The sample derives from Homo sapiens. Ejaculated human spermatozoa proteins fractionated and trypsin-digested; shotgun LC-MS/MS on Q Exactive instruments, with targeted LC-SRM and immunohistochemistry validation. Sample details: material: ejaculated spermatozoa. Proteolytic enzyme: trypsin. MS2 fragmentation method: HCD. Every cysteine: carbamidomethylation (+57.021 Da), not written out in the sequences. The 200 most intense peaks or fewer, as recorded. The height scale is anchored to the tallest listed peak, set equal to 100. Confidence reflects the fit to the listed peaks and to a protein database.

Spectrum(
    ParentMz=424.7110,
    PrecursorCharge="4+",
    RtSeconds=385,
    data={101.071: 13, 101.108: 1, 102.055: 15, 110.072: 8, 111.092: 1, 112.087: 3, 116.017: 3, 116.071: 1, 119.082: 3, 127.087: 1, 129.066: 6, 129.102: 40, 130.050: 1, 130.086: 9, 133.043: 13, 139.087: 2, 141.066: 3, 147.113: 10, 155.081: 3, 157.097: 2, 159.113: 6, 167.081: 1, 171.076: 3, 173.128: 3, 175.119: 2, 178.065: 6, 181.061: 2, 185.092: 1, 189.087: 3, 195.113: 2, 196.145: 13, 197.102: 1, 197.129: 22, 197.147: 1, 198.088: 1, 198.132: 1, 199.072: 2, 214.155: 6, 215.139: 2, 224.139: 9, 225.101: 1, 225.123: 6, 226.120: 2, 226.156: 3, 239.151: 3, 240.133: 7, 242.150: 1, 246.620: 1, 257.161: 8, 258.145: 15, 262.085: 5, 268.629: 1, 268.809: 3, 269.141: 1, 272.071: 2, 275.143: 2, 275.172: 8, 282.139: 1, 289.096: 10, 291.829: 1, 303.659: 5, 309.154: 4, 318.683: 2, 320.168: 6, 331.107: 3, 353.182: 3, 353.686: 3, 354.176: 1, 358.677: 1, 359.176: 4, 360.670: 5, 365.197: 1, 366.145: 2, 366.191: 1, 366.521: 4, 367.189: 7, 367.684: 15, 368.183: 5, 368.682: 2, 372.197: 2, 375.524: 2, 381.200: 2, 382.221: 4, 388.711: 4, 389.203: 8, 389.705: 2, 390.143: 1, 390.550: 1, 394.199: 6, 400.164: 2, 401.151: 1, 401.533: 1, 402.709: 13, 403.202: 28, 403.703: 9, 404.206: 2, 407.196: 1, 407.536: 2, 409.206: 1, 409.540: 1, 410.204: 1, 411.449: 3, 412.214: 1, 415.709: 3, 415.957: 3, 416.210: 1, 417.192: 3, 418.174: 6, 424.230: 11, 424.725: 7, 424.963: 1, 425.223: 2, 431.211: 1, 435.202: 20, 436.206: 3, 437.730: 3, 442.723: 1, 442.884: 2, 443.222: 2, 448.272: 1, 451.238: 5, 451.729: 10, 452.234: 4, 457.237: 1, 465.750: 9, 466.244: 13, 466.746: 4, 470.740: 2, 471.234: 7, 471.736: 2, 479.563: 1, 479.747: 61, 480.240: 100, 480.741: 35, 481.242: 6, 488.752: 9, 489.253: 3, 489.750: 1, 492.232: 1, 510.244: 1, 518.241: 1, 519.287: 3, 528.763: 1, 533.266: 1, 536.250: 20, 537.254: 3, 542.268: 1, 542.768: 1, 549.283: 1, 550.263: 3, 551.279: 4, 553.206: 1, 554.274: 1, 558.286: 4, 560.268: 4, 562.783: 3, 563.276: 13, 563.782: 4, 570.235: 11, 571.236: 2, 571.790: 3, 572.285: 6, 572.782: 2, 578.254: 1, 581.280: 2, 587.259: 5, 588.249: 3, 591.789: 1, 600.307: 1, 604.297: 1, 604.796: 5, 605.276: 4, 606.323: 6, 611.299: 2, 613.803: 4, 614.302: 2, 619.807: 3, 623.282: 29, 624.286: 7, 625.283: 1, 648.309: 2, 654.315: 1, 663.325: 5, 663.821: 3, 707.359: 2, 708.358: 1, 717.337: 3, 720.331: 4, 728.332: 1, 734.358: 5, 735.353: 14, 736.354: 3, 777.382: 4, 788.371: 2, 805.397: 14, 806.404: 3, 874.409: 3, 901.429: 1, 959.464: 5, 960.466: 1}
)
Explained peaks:
* 147.113 = y1
* 275.172 = y2
* 435.202 = y3
* 536.250 = y4
* 268.629 = y4++
* 623.282 = y5
* 720.331 = y6
* 360.670 = y6++
* 874.409 = y8
* 551.279 = y10++
* 619.807 = y11++
* 663.325 = y12++
* 242.150 = b2
* 488.752 = b9++
* 129.102 = y1-H2O
* 130.086 = y1-NH3
* 257.161 = y2-H2O
* 258.145 = y2-NH3
* 417.192 = y3-H2O
* 418.174 = y3-NH3
* 518.241 = y4-H2O
* 605.276 = y5-H2O
* 542.268 = y10-H2O++
* 611.299 = y11-NH3++
* 654.315 = y12-H2O++
* 224.139 = b2-H2O
* 225.123 = b2-NH3
* 353.182 = b3-H2O
* 578.254 = b5-NH3
* 734.358 = b6-NH3
* 367.189 = b6-H2O++
* 367.684 = b6-NH3++
* 805.397 = b7-NH3
* 402.709 = b7-H2O++
* 403.202 = b7-NH3++
* 451.238 = b8-H2O++
* 451.729 = b8-NH3++
* 959.464 = b9-NH3
* 479.747 = b9-H2O++
* 480.240 = b9-NH3++
* 528.763 = b10-NH3++
* 571.790 = b11-H2O++
* 572.285 = b11-NH3++
* 101.071 = a1
* 214.155 = a2
* 127.087 = int(PG-CO)
* 155.081 = int(PG)
* 157.097 = int(PS-CO)
* 167.081 = int(PS-H2O)
* 171.076 = int(ST-H2O)
* 185.092 = int(PS)
* 189.087 = int(ST)
* 197.102 = int(SH-CO)
* 225.101 = int(SH)
* 226.120 = int(APG)
* 262.085 = int(TC)
* 289.096 = int(CQ)
* 381.200 = int(SHR)
* 382.221 = int(RAPG)
* 390.143 = int(TCQ)
* 452.234 = int(SHRA)
* 510.244 = int(ESHR)
* 101.108 = immonium K
* 102.055 = immonium E
* 110.072 = immonium H
* 112.087 = immonium R-NH3
* 133.043 = immonium C(cam)
* 368.183 = b6-NH3++ isotope
* 368.682 = b6-NH3++ 2nd isotope
* 403.703 = b7-NH3++ isotope
* 404.206 = b7-NH3++ 2nd isotope
* 436.206 = y3 isotope
* 480.741 = b9-NH3++ isotope
* 481.242 = b9-NH3++ 2nd isotope
* 489.253 = b9++ isotope
* 489.750 = b9++ 2nd isotope
* 537.254 = y4 isotope
* 542.768 = y10-H2O++ isotope
* 572.782 = b11-NH3++ isotope
* 624.286 = y5 isotope
* 663.821 = y12++ isotope
* 806.404 = b7-NH3 isotope
* 960.466 = b9-NH3 isotope
Possible peptides:
- QLESHRAPGPSTCQK (0.99)
Modified residues: only the fixed ones
Calculated mass: 1694.8159 Da
Precursor mass error: -0.6 ppm
Intensity explained: 65%
Backbone bonds with an ion: 11 of 14
Protein match: A-kinase anchor protein 4 (AKAP4, Q5JQC9)
Organism: Homo sapiens
Order not shown by the fragments: Q1-L2, R6-A7, P8-G9